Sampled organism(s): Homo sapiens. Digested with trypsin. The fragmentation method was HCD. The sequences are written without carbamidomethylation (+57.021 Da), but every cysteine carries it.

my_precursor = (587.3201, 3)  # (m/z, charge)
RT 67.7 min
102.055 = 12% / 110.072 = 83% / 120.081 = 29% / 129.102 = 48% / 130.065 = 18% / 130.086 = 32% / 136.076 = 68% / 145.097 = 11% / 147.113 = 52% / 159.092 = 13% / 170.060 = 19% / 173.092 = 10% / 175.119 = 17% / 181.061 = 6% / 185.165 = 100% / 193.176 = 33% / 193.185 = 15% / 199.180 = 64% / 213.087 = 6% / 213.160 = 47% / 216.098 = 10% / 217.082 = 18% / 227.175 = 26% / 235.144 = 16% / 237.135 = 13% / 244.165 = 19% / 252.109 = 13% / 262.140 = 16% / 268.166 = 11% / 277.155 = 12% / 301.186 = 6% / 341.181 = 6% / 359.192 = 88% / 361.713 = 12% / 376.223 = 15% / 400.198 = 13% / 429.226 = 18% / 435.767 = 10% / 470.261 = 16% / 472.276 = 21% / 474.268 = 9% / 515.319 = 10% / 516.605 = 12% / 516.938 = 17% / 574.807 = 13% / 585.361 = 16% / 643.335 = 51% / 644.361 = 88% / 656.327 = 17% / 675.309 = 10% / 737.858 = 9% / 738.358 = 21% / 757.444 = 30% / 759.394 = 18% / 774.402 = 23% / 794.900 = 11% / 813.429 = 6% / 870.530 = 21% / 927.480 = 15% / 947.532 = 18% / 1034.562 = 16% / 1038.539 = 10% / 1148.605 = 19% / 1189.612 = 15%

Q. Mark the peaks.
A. {"y1": 147.113, "y2": 262.140, "y3": 359.192, "y4": 472.276, "y5": 585.361, "y6²⁺": 361.713, "y9": 947.532, "y9²⁺": 474.268, "y10": 1034.562, "y11": 1148.605, "y11²⁺": 574.807, "y12²⁺": 643.335, "y14²⁺": 774.402, "y14³⁺": 516.605, "b2": 213.160, "b3": 376.223, "b7": 813.429, "b10": 1038.539, "y1-H2O": 129.102, "y1-NH3": 130.086, "y3-H2O": 341.181, "a2": 185.165, "internal LL-CO": 199.180, "internal PD": 213.087, "internal LL": 227.175, "internal VH": 237.135, "internal HN": 252.109, "internal IY": 277.155, "internal YVH": 400.198, "imm H": 110.072, "imm Y": 136.076, "y14³⁺ isotope": 516.938}

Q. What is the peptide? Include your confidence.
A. VIYVHNSPGAHLLPDK
P(correct): 0.99